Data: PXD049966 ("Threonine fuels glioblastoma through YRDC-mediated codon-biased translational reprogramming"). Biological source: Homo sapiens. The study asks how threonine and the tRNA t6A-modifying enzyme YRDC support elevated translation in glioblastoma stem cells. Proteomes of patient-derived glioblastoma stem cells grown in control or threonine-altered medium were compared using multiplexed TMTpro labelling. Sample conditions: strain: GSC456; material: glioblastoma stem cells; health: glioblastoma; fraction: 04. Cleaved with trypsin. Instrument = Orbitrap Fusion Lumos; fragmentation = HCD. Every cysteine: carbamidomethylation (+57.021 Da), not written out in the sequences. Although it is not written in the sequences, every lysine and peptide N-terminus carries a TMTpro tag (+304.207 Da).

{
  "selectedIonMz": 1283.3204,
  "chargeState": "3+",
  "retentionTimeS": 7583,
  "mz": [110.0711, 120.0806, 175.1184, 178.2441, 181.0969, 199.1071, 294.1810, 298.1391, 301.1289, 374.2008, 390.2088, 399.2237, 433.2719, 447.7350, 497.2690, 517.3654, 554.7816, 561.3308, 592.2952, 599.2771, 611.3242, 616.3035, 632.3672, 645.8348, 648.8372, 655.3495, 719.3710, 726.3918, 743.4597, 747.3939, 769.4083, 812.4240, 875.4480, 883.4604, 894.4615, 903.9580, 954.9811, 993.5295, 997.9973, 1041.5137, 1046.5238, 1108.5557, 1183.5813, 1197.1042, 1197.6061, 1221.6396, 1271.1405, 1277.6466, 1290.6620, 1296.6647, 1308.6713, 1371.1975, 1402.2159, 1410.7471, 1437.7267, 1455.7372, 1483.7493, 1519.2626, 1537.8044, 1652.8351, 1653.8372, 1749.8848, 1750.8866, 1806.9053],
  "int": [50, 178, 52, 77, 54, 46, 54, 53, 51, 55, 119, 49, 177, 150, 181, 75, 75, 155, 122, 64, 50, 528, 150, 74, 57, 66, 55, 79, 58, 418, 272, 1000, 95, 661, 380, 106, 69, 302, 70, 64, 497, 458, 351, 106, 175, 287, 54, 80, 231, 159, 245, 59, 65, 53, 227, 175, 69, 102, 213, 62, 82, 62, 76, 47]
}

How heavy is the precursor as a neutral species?
First m/z − 1.00728, then × 3: 3846.939 Da.

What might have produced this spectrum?
QQADFVDLSFPTISSTGPN(deam)GAIIHYAPVPETNR (very strong)

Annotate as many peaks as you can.
y1 at 175.12, y3 at 390.21, y5 at 616.30, y7 at 812.42, y8 at 883.46, y9 at 1046.52, y10 at 1183.58, y10++ at 592.30, y11 at 1296.66, y11++ at 648.84, y14 at 1537.80, y14++ at 769.41, y15 at 1652.84, y16 at 1749.88, y16++ at 875.45, y17 at 1806.91, y17++ at 903.96, y19++ at 998.00, y20++ at 1041.51, y23++ at 1197.10, b1 at 433.27, b2 at 561.33, b3 at 632.37, b4 at 747.39, b5 at 894.46, b6 at 993.53, b7 at 1108.56, b8 at 1221.64, b9 at 1308.67, b10 at 1455.74, b12 at 1653.84, y5-NH3 at 599.28, b9-H2O at 1290.66, b10-H2O at 1437.73, precursor-NH3+++ at 1277.65, internal PT-H2O at 181.10, internal PT at 199.11, internal PVP at 294.18, internal HY at 301.13, internal PTIS at 399.22, imm H at 110.07, imm F at 120.08, y23++ M+1 at 1197.61, y16 M+1 at 1750.89